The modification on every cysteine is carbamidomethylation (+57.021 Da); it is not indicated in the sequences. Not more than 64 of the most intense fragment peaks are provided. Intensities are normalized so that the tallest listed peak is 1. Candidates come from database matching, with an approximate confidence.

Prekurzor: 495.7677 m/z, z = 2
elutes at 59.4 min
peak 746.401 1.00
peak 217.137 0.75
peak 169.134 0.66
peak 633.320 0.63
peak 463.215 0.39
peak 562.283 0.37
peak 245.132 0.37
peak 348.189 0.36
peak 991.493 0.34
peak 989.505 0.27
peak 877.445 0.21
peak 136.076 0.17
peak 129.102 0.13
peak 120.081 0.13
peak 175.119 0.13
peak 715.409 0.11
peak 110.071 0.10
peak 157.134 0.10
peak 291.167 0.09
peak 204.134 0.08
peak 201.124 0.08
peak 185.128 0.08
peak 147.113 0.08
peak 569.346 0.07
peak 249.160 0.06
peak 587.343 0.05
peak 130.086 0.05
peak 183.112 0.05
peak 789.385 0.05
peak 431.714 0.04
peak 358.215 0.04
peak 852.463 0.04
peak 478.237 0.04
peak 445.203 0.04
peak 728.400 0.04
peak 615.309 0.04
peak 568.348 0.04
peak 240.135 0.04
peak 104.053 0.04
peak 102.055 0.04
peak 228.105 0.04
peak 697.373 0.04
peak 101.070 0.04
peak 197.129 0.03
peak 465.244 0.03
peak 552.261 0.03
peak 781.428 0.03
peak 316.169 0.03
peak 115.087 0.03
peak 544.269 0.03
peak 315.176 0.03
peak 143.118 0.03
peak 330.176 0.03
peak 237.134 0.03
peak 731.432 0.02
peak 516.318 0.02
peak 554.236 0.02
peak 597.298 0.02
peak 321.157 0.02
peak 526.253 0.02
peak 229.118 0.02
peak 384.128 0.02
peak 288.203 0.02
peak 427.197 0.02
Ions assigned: 104.053 (imm(M)), 129.102 (y(1)-H2O), 130.086 (y(1)-NH3), 147.113 (y(1)), 157.134 (int(LA-CO)), 185.128 (int(LA)), 204.134 (y(2)), 217.137 (a(2)), 245.132 (b(2)), 291.167 (y(3)), 316.169 (int(MLA)), 330.176 (y(4)-H2O), 348.189 (y(4)), 358.215 (b(3)), 445.203 (y(5)-H2O), 463.215 (y(5)), 544.269 (y(6)-H2O), 562.283 (y(6)), 615.309 (y(7)-H2O), 633.320 (y(7)), 728.400 (y(8)-H2O), 746.401 (y(8)), 877.445 (y(9))
Peptide call: LMLAVDGSGK
Posterior probability: 0.99
Modified residues: none | Elemental formula: C42H75N11O14S | Theoretical neutral mass: 989.5216 Da | Error: -0.7 ppm | Protein: Phosphotransferase (g.34410, A0A1B6GD76) | Precursor neutral mass: 989.521 Da

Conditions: Sample conditions: organism: Cuerna striata; material: spermatostyles (pooled from several males); extract: SDS-PAGE gel slice, in-gel tryptic digest; fraction: gel slice 3. Enzyme: trypsin. Acquisition was done on Orbitrap Fusion Lumos.